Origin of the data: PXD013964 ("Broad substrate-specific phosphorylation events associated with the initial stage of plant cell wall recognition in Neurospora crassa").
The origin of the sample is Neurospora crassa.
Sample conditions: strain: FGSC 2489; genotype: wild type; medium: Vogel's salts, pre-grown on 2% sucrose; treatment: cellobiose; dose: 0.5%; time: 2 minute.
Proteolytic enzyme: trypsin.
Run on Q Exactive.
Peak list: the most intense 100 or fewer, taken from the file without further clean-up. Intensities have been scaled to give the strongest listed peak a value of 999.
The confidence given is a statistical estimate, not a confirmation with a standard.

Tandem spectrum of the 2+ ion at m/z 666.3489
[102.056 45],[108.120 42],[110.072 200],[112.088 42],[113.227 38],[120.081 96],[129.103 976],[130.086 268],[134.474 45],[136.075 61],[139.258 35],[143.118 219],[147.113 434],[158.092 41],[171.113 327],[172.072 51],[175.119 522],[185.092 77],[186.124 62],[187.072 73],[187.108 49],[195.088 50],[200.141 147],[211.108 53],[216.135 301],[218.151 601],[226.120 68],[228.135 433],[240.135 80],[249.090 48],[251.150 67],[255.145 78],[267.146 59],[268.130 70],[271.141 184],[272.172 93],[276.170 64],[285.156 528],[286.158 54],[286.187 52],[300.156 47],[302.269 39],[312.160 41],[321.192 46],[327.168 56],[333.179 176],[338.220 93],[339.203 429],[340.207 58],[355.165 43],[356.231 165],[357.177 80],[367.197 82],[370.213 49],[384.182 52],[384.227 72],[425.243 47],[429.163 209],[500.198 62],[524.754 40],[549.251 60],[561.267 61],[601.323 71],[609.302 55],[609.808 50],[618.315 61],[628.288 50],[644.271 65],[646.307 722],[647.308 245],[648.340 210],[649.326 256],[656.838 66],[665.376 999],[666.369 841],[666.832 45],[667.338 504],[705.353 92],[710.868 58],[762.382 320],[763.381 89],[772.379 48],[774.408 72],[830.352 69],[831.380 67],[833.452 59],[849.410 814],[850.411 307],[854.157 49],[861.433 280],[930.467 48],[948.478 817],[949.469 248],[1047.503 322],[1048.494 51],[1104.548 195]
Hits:
1. LNGVVSGSGSTTPR 0.99
Elemental formula: C54H94N18O21; Calculated monoisotopic mass: 1330.6841 Da; Matched intensity: 32%; Bond coverage: 9 of 13; From protein: U1-type domain-containing protein (NCU04032, Q7RZI3); Precursor neutral mass: 1330.683 Da; Order not fixed by the main ion series: L1-N2, G9-T12
Labelled peaks: y10 948.478; y9 849.410; b3 285.156; y1 175.119; b2 228.135; y8 762.382; y9 iso1 850.411; y12 1104.548; int NGV 271.141; a4 356.231; a2 200.141; y2 272.172; y7 705.353; y8 iso1 763.381; b4-NH3 367.197; y2-NH3 255.145; b4 384.227; b3-NH3 268.130; y6 618.315; b3-H2O 267.146; b3 iso1 286.158; b2-NH3 211.108; y10-H2O 930.467; int TTP 300.156; R-NH3 immonium 112.088; y1-NH3 158.092